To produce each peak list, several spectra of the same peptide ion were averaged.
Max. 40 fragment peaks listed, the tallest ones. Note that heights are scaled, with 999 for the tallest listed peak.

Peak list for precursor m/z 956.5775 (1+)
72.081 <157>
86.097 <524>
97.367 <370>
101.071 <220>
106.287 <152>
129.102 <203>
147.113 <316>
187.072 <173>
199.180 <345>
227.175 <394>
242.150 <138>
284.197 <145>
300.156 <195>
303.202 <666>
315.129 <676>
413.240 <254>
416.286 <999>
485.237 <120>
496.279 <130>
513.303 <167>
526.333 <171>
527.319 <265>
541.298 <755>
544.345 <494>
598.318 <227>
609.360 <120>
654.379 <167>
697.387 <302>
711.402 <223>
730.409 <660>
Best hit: IIGEQLGVK
Conf.: 99%
Protein: Acyl carrier protein (acpP, P0A6A8) | Order not fixed by the main ion series: none
Ion assignments:
147.113	y1+
303.202	y3+
416.286	y4+
544.345	y5+
730.409	y7+
227.175	b2+
284.197	b3+
413.240	b4+
541.298	b5+
654.379	b6+
711.402	b7+
129.102	y1-H2O+
527.319	y5-NH3+
199.180	a2+
513.303	a5+
187.072	int. GE
242.150	int. QL
300.156	int. IGE
315.129	int. GEQ
72.081	imm(V)
86.097	imm(L/I)
101.071	imm(Q)

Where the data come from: The sample comes from Escherichia coli. Which fragmentation method? HCD.